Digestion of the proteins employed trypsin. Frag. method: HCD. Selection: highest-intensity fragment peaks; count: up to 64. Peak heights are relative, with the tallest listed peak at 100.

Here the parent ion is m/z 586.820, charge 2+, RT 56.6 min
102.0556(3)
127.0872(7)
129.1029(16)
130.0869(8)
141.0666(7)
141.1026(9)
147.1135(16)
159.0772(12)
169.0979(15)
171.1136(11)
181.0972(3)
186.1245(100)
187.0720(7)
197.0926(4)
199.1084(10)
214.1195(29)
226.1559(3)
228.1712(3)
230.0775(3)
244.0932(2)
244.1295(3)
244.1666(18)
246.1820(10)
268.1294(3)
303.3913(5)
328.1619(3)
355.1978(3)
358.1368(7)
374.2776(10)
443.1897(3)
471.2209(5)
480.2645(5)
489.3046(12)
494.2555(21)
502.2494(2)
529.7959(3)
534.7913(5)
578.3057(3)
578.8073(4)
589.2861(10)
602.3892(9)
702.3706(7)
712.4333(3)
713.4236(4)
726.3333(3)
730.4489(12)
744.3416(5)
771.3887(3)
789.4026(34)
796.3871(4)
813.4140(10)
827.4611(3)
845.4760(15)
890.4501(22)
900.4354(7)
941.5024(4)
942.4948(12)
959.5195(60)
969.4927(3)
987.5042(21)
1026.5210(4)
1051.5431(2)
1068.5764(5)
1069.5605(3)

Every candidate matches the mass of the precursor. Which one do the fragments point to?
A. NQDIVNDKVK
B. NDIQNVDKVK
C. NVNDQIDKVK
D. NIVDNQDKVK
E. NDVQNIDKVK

Answer: C (NVNDQIDKVK). Match counts for b and y ions: 8 for A, 8 for B, 14 for C, 6 for D and 8 for E.

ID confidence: 0.99
Annotation:
y1	147.11
y2	246.18
y3	374.28
y4	489.30
y5	602.39
y6	730.45
y7	845.48
y8	959.52
y8++	480.26
y9++	529.80
b2	214.12
b3	328.16
b4	443.19
b9	1026.52
y1-H2O	129.10
y1-NH3	130.09
y2-H2O	228.17
y6-H2O	712.43
y6-NH3	713.42
y7-H2O	827.46
y8-H2O	941.50
y8-NH3	942.49
b2-NH3	197.09
a2	186.12
precursor-NH3++	578.31
internal ND	230.08
internal DQ	244.09
internal DK	244.13
internal NDQ	358.14
internal NDQI	471.22
precursor-NH3++ isotope	578.81
Probably mixed in: GEPTSLSEEPK/2 at m/z 587.29, with b2 187.07, y2 244.17, y4 502.25, y5 589.29, y6 702.37, y7 789.40, y8 890.45, y9 987.50